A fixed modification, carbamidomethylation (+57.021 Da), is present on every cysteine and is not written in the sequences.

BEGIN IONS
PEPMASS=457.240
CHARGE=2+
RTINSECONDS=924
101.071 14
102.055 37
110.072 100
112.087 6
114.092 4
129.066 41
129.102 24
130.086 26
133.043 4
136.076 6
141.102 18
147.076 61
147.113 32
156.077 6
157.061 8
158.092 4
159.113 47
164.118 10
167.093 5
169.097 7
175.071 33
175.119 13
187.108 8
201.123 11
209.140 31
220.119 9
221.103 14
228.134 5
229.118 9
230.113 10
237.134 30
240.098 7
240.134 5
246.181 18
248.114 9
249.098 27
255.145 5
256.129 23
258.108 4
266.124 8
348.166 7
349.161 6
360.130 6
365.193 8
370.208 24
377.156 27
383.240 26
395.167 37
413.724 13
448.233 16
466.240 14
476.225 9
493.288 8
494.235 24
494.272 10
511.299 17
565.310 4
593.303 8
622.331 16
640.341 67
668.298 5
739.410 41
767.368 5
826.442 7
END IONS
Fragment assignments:
147.113,y1 +K
246.181,y2 +V
383.240,y3 +H
511.299,y4 +Q
640.341,y5 +E
739.410,y6 +V
370.208,y6^2
826.442,y7 +S
413.724,y7^2
175.071,b2 +SS
668.298,b6
767.368,b7 +V
129.102,y1-H2O
130.086,y1-NH3
493.288,y4-H2O
494.272,y4-NH3
622.331,y5-H2O
157.061,b2-H2O
256.129,b3-H2O
147.076,a2
448.233,p-H2O^2
159.113,internal SV-CO
169.097,internal SV-H2O
187.108,internal SV
201.123,internal VE-CO
209.140,internal HV-CO
229.118,internal VE
230.113,internal EQ-CO
237.134,internal HV
240.098,internal EQ-H2O
258.108,internal EQ
266.124,internal QH
365.193,internal QHV
377.156,internal EQH-H2O
395.167,internal EQH
494.235,internal VEQH
101.071,imm. Q
102.055,imm. E
110.072,imm. H
Likeliest peptide: SSVEQHVK
ID confidence: 99%
Formula: C38H64N12O14
Intensity explained: 79%
Cleavages seen: 7 of 7
Protein: peptidyl-tRNA hydrolase (Bm7201, A0A0J9XT66)
Protein's organism: Brugia malayi
Order taken from the database: none

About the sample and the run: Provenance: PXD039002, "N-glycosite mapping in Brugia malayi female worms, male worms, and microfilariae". The sample analysed here came from Brugia malayi. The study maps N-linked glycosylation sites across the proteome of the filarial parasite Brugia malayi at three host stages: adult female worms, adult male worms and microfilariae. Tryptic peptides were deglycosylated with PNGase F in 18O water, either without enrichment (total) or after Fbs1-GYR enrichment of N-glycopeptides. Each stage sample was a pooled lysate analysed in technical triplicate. Proteins were digested with trypsin. For these measurements the instrument was Q Exactive and fragmentation was done by HCD.